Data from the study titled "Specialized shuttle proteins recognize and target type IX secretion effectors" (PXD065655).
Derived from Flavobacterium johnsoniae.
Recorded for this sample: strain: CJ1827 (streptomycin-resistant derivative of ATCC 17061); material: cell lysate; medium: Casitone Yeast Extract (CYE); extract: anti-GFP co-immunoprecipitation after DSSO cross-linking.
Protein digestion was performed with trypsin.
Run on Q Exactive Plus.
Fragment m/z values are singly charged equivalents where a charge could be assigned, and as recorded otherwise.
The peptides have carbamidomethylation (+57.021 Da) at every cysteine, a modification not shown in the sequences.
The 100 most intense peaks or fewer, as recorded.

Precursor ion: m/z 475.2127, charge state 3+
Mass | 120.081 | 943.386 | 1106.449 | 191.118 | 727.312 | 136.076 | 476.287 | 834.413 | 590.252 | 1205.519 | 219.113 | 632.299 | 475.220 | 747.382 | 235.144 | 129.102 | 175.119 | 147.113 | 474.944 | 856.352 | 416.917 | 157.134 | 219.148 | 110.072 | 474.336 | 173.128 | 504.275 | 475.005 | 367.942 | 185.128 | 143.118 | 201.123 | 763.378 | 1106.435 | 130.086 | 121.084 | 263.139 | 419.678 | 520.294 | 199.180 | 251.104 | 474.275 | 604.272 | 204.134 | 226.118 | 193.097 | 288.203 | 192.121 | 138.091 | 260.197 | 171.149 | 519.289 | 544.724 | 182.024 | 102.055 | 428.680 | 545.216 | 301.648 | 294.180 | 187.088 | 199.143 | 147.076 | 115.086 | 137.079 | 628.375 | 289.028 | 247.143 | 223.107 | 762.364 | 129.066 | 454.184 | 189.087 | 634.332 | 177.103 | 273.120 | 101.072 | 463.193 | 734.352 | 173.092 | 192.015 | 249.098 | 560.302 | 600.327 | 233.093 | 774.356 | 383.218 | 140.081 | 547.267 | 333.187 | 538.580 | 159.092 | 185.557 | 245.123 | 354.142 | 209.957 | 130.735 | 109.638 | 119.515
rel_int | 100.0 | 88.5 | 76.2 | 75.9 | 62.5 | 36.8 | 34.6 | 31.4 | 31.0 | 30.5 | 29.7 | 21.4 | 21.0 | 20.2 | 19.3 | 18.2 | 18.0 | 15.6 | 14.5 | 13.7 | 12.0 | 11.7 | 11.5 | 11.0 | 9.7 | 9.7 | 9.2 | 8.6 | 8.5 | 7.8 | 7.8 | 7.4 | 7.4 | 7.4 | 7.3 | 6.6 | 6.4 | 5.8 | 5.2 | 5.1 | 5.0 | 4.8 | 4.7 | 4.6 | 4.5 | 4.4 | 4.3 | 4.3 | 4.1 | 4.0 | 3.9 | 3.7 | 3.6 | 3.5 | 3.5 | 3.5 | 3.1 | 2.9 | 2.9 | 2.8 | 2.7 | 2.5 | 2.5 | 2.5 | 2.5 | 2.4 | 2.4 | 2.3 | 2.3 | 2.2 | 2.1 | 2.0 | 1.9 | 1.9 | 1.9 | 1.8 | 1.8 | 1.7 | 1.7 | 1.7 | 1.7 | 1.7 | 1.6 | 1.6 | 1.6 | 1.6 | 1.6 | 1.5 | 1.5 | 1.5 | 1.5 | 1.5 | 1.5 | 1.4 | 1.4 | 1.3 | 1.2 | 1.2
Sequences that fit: {"AFVYSEHDANDR": "99%"}
Formula: C61H86N18O22
Theoretical neutral mass: 1422.6164 Da
Mass error: -0.1 ppm
Bonds covered: 7 of 11
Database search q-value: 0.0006
Marked peaks:
120.081,imm(F)
943.386,y(8)
1106.449,y(9)
191.118,a(2)
727.312,y(6)
136.076,imm(Y)
590.252,y(5)
1205.519,y(10)
219.113,b(2)
235.144,int(VY-CO)
175.119,y(1)
856.352,y(7)
219.148,int(FV-CO)
110.072,imm(H)
121.084,imm(F) iso1
263.139,int(VY)
419.678,y(7)-H2O(2+)
251.104,int(YS)
192.121,a(2) iso1
544.724,y(9)-H2O(2+)
102.055,imm(E)
428.680,y(7)(2+)
545.216,y(9)-NH3(2+)
137.079,imm(Y) iso1
247.143,int(FV)
223.107,int(YS-CO)
273.120,y(2)-NH3
463.193,y(8)-H2O(2+)
233.093,int(YS-H2O)
354.142,int(SEH)